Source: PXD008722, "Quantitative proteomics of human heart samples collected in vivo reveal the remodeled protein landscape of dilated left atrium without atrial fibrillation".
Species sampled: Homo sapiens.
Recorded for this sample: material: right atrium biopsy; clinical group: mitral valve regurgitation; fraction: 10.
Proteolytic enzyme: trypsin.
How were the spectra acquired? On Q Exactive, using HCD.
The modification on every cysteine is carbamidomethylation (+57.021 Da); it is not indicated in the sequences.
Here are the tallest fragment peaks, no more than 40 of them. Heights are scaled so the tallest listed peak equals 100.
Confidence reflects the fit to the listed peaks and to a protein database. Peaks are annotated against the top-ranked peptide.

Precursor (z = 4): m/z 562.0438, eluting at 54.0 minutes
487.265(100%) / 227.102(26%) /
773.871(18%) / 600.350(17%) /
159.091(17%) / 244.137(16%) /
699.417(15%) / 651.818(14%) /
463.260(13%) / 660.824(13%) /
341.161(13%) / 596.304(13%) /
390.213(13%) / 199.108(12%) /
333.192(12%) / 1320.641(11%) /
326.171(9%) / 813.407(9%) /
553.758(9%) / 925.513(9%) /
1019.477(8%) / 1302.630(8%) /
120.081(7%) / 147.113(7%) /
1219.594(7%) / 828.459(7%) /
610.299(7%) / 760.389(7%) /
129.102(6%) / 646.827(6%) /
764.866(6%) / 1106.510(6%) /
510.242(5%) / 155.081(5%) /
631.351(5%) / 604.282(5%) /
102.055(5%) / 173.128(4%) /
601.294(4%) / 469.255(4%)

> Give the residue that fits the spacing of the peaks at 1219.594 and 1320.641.
Observed 101.047, residue mass 101.048, matched to threonine (T).

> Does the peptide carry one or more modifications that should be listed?
No, none to report.

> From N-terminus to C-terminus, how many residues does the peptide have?
Residues: 19.

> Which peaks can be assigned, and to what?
{"102.06": "immonium E", "120.08": "immonium F", "129.10": "y1-H2O", "147.11": "y1", "155.08": "PG internal", "159.09": "immonium W", "199.11": "TP internal", "227.10": "PE internal", "244.14": "y4++", "326.17": "PEV internal", "333.19": "y2", "341.16": "PGW internal", "390.21": "y3", "463.26": "y8++", "469.26": "y4-H2O", "487.27": "y4", "510.24": "b8++", "553.76": "b9++", "600.35": "y5", "601.29": "b10-H2O++", "610.30": "b10++", "651.82": "b11-H2O++", "660.82": "b11++", "699.42": "y6", "764.87": "b13-H2O++", "773.87": "b13++", "828.46": "y7", "925.51": "y8", "1019.48": "b8", "1106.51": "b9", "1219.59": "b10", "1302.63": "b11-H2O", "1320.64": "b11"}

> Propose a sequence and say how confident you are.
DDFKRELDSITPEVLPGWK
Reliability: 99%